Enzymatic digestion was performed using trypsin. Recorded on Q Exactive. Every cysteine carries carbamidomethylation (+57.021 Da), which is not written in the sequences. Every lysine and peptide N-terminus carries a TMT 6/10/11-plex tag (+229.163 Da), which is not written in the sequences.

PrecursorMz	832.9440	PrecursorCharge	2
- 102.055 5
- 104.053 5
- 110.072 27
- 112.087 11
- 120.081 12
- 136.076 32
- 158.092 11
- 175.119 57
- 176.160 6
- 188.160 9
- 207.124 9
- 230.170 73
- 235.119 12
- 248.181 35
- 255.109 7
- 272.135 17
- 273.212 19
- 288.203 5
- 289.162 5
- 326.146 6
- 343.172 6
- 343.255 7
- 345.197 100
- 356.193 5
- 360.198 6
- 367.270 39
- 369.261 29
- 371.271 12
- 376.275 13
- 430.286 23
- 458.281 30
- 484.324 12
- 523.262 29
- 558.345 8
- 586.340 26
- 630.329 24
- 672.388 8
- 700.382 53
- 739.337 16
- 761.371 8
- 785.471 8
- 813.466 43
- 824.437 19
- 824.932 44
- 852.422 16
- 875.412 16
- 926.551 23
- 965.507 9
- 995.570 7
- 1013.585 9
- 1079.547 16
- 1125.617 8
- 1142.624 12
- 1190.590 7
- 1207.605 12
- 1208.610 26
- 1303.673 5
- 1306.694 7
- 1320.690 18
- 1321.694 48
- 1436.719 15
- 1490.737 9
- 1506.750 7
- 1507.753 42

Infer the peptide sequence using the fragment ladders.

Precursor neutral mass is 1663.873 Da (m/z 832.9440, charge state 2+).

The y-ion series, read from the C-terminus, with a start of 19.018 (water plus a proton):
y1 175.119: +156.101 = R
y2 289.162: +114.043 = N
y3 360.198: +71.036 = A
y4 523.262: +163.064 = Y
y6 739.337: +216.075 = a gap that could be D + T, or E + S
y7 852.422: +113.085 = L/I
y8 965.507: +113.085 = L/I
y9 1079.547: +114.040 = N
y10 1207.605: +128.058 = Q
y11 1320.690: +113.085 = L/I
Delta (MH+ - last y): 344.19 = D with the terminal +229.16

The b series is read from the N-terminus and starts from a proton (1.007):
b1 345.197: +344.190 = D with the terminal +229.16
b2 458.281: +113.084 = L/I
b3 586.340: +128.059 = Q
b4 700.382: +114.042 = N
b5 813.466: +113.084 = L/I
b6 926.551: +113.085 = L/I
b7 1013.585: +87.034 = S
b8 1142.624: +129.039 = E

The peptide assignment is DIQNLLSEYANR, for which the calculated mass is 1663.873 Da. Caveat: nothing in these steps tells L from I.

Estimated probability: 99%
Explained peaks:
345.20: b1
230.17: cleaved tag
175.12: y1
700.38: b4
813.47: b5
136.08: imm(Y)
458.28: b2
523.26: y4
586.34: b3
926.55: b6
430.29: a2
824.44: prec-NH3(2+)
1320.69: y11
272.14: y2-NH3
1079.55: y9
739.34: y6
852.42: y7
1207.61: y10
1142.62: b8
112.09: imm(R-NH3)
158.09: y1-NH3
965.51: y8
1013.59: b7
785.47: a5
558.35: a3
672.39: a4
995.57: b7-H2O
1190.59: y10-NH3
343.17: y3-NH3
360.20: y3
102.06: imm(E)
356.19: int IQN
289.16: y2
1303.67: y11-NH3